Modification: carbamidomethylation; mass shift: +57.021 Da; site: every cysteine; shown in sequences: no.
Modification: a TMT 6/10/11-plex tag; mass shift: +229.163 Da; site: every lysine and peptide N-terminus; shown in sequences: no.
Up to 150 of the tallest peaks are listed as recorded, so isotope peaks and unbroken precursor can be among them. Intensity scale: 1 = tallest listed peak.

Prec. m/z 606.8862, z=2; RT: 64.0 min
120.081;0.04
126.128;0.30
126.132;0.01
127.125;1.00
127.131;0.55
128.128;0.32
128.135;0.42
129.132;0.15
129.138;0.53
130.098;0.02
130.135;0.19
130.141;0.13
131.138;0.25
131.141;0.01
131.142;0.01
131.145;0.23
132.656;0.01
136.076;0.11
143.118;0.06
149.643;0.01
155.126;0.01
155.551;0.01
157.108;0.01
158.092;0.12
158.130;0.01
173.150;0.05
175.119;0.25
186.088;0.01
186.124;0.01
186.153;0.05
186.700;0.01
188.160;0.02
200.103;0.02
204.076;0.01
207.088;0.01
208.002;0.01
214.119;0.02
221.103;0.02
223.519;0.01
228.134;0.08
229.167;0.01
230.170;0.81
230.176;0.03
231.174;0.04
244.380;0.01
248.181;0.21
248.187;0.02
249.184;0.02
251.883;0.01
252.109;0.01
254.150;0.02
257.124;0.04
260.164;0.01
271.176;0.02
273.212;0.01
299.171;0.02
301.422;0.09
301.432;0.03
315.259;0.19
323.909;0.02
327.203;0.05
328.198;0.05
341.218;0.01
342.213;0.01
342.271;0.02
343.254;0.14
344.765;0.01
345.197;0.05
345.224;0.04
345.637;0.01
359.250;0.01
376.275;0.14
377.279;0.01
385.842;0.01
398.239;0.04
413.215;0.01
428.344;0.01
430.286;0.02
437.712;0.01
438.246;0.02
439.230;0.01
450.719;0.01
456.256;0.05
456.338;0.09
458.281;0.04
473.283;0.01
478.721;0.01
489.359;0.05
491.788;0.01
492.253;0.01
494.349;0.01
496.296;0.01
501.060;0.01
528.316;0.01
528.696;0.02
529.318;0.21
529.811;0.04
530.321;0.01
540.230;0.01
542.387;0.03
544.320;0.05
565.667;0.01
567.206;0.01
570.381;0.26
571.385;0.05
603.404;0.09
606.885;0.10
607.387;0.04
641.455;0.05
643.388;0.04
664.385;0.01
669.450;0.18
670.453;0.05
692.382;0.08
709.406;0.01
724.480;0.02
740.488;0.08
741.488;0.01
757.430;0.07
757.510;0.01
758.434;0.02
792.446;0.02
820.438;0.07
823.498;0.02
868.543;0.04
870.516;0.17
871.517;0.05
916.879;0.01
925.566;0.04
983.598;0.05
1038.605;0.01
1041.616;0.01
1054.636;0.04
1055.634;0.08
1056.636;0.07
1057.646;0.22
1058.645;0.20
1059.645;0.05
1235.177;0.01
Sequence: ILNVAQGIR
Posterior probability: 0.99
Modifications: only the fixed ones; Calculated monoisotopic mass: 1211.7553 Da; Intensity explained: 71%; Bond coverage: 8 of 8; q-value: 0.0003; From protein: Collagen alpha-1(XVIII) chain (Col18a1, P39061); Residues: 138-146; Species: Mus musculus; Residues the ladder does not order: none
Marked peaks: 127.125 = reporter ion, 230.170 = tag ion, 127.131 = reporter ion, 129.138 = reporter ion, 128.135 = reporter ion, 128.128 = reporter ion, 126.128 = reporter ion, 570.381 = b3, 175.119 = y1, 131.138 = reporter ion, 131.145 = reporter ion, 315.259 = a1, 130.135 = reporter ion, 669.450 = b4, 870.516 = y8, 129.132 = reporter ion, 343.254 = b1, 130.141 = reporter ion, 158.092 = y1-NH3, 606.885 = parent++, 456.338 = b2, 740.488 = b5, 757.430 = y7, 641.455 = a4, 544.320 = y5, 328.198 = y3-NH3, 571.385 = b3 iso1, 327.203 = LNV internal, 456.256 = y4-NH3, 871.517 = y8 iso1, 670.453 = b4 iso1, 345.224 = y3, 643.388 = y6, 398.239 = LNVA internal, 925.566 = b7, 607.387 = parent++ iso1, 231.174 = tag ion iso1, 257.124 = AQG internal, 868.543 = b6, 542.387 = a3, 271.176 = y2-NH3, 758.434 = y7 iso1, 299.171 = VAQ internal, 473.283 = y4, 131.141 = reporter ion, 413.215 = NVAQ internal, 428.344 = a2, 131.142 = reporter ion, 157.108 = y1-H2O, 741.488 = b5 iso1, 126.132 = reporter ion
Further peaks fit a co-eluting peptide: DIAYQLM(ox)HNIK (3+, m/z 607.34): 376.275 = y1, 458.281 = b2, 489.359 = y2, 529.318 = b3, 603.404 = y3, 692.382 = b4, 820.438 = b5

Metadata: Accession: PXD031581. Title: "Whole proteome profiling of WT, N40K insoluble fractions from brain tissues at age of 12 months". Organism: Mus musculus. Sample details: run type: fraction series; material: hippocampus; time: 12 months of age; extract: RIPA-insoluble fraction (8 M urea, 2% SDS); tmt mix: wild type and N40K transgenic; fraction: 29. The peptides result from digestion with trypsin. These are HCD spectra acquired on Q Exactive HF.